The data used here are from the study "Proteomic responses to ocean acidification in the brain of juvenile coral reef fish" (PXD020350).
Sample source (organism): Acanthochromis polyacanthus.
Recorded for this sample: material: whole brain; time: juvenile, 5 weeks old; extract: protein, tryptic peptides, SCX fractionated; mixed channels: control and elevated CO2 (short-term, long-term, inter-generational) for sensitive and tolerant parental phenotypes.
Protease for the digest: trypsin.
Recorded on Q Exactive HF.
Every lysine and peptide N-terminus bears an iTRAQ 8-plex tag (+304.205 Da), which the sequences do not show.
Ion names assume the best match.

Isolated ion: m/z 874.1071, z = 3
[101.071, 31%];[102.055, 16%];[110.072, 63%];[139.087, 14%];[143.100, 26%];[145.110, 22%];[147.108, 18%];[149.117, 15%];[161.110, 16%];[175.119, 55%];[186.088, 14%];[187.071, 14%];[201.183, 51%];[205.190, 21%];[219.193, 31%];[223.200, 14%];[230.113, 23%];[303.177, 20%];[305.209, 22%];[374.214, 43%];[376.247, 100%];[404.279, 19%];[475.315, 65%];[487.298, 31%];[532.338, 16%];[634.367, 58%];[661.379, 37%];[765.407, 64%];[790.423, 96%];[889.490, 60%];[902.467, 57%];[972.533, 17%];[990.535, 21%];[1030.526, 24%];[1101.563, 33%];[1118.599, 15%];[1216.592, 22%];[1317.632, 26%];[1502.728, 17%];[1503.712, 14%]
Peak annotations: 101.071 [Q immonium], 102.055 [E immonium], 110.072 [H immonium], 175.119 [y1], 186.088 [int QG], 187.071 [int GE], 230.113 [int TQ], 303.177 [y2], 374.214 [y3], 376.247 [b1], 475.315 [b2], 487.298 [y4], 532.338 [b3], 634.367 [y5], 661.379 [b4], 765.407 [y6], 790.423 [b5], 889.490 [b6], 902.467 [y7], 972.533 [b7-H2O], 990.535 [b7], 1030.526 [y8], 1101.563 [y9], 1118.599 [b8], 1216.592 [y10], 1317.632 [y11], 1502.728 [y13]
Best match: AVGEEVTQGQTDAQHMFLAQR
Reliability: high, 99%
PTMs: only the fixed ones; Elemental formula: C104[13C]7H178N33[15N]O37S; Calculated mass: 2619.3018 Da; Precursor error: -0.9 ppm; Explained intensity: 79%; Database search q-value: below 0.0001